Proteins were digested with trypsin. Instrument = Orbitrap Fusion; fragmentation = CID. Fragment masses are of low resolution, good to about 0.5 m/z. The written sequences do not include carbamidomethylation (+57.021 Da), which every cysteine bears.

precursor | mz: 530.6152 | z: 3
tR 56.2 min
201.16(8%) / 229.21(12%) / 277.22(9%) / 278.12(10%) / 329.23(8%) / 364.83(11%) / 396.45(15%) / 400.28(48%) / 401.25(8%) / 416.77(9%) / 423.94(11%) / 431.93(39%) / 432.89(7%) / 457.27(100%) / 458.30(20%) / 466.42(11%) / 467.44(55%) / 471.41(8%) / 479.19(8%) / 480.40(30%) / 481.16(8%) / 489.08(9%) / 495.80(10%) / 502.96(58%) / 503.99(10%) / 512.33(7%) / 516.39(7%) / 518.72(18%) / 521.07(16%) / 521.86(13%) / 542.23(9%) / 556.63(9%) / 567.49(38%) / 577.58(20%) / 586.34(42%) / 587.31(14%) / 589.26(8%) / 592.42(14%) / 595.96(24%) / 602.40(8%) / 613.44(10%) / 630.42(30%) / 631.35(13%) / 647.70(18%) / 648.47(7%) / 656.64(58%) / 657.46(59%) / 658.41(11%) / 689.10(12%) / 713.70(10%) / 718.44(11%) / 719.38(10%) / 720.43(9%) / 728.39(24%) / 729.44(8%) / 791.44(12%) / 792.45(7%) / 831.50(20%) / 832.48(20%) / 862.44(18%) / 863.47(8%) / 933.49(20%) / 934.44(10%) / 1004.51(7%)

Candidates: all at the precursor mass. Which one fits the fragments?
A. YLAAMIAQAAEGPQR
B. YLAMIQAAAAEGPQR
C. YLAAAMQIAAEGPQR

Selected: B, YLAMIQAAAAEGPQR. Matching b and y ions: 14 for A, 18 for B and 13 for C.

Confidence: 0.99
Fragment annotation: 229.21 (y4++); 277.22 (b2); 329.23 (y6++); 364.83 (y7++); 396.45 (b7++); 400.28 (y3); 401.25 (y3 isotope); 431.93 (b8++); 457.27 (y4); 458.30 (y4 isotope); 467.44 (b9++); 479.19 (b4); 502.96 (b10++); 556.63 (y11++); 567.49 (b11++); 586.34 (y5); 587.31 (y5 isotope); 592.42 (b5); 595.96 (b12++); 657.46 (y6 or y13++); 728.39 (y7); 729.44 (y7 isotope); 791.44 (b7); 792.45 (b7 isotope); 862.44 (b8); 863.47 (b8 isotope); 933.49 (b9); 934.44 (b9 isotope); 1004.51 (b10)